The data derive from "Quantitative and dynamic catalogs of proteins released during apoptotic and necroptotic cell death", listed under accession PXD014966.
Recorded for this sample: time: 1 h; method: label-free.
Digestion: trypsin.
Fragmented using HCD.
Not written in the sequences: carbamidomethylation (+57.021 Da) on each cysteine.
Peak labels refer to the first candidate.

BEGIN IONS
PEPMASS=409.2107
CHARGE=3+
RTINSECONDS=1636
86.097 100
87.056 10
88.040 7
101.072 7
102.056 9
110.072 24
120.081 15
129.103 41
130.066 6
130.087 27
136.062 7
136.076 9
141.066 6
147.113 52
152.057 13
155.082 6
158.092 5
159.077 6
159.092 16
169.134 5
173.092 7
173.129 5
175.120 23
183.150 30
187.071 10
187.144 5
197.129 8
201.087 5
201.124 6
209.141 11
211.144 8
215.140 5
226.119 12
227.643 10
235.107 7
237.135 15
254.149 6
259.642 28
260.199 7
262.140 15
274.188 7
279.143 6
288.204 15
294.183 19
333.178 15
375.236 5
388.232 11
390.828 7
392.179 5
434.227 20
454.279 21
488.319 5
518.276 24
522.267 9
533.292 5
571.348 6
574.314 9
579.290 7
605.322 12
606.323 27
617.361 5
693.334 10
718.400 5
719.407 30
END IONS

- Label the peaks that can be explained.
  147.113 y1
262.140 y2
333.178 y3
434.227 y4
533.292 y5
237.135 b2
522.267 b5
579.290 b6
693.334 b7
129.103 y1-H2O
130.087 y1-NH3
209.141 a2
86.097 Imm-L/I
87.056 Imm-N
88.040 Imm-D
110.072 Imm-H

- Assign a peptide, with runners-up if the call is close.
  HVGDLGNVTADK
Chance of being right: 99%

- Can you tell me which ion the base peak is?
  The annotation at m/z 86.097 is Imm-L/I, which stands for the immonium ion of leucine or isoleucine.

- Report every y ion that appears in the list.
  y1, y2, y3, y4 and y5.

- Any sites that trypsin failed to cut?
  Missed sites: 0.